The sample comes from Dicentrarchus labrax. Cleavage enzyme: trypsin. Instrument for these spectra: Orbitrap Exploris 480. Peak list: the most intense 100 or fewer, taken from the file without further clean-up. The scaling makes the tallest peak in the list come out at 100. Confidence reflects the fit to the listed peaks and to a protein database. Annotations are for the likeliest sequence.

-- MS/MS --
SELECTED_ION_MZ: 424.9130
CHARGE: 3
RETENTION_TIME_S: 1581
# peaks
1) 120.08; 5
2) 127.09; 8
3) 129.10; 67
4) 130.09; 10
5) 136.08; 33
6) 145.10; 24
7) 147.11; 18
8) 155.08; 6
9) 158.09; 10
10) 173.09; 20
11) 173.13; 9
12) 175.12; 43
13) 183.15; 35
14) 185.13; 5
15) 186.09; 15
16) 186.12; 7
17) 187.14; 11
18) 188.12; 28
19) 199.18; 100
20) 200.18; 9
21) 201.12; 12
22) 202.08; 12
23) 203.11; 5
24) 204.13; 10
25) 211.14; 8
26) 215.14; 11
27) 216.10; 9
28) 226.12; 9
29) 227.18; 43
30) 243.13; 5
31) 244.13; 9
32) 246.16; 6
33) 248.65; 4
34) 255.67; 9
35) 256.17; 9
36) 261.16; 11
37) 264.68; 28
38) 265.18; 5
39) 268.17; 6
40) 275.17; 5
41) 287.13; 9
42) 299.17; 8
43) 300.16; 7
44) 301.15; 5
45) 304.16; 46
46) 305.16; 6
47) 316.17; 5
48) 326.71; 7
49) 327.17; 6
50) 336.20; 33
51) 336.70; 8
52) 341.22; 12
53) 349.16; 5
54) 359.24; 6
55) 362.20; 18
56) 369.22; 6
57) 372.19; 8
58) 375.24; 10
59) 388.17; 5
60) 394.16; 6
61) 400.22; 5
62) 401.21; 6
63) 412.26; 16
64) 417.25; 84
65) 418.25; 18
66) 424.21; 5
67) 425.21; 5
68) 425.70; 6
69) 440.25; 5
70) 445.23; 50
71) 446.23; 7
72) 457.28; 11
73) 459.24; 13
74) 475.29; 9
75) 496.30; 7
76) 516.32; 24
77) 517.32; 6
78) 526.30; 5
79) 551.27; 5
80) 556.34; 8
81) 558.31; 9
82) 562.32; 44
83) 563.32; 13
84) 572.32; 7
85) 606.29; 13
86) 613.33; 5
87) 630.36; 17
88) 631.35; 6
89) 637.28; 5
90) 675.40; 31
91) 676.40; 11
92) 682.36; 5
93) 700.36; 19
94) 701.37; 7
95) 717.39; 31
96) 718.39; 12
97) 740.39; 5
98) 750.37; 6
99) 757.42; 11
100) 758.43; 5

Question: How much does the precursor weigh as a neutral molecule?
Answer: It comes to 1271.717 Da, via (m/z − 1.00728) × 3.

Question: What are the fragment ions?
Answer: y1+ = 175.12 | y2+ = 304.16 | y3+ = 417.25 | y4+ = 516.32 | y5+ = 630.36 | y6+ = 717.39 | b4+ = 457.28 | b5+ = 556.34 | b7+ = 757.42 | y1-NH3+ = 158.09 | y2-NH3+ = 287.13 | y3-NH3+ = 400.22 | y5-NH3+ = 613.33 | y6-NH3+ = 700.36 | b4-NH3+ = 440.25 | b7-NH3+ = 740.39 | internal VSN = 301.15 | y2+ isotope = 305.16 | y3+ isotope = 418.25 | y4+ isotope = 517.32 | y5+ isotope = 631.35 | y6-NH3+ isotope = 701.37 | y6+ isotope = 718.39 | b7+ isotope = 758.43

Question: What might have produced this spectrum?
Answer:
1. LKNTVSNVIER - 99%
Probable co-eluting peptide: ATLSITNK, charge 2, m/z 424.25; its peaks: y1+ = 147.11 | b2+ = 173.09 | y2+ = 261.16 | y3+ = 362.20 | y4+ = 475.29 | y5+ = 562.32 | y6+ = 675.40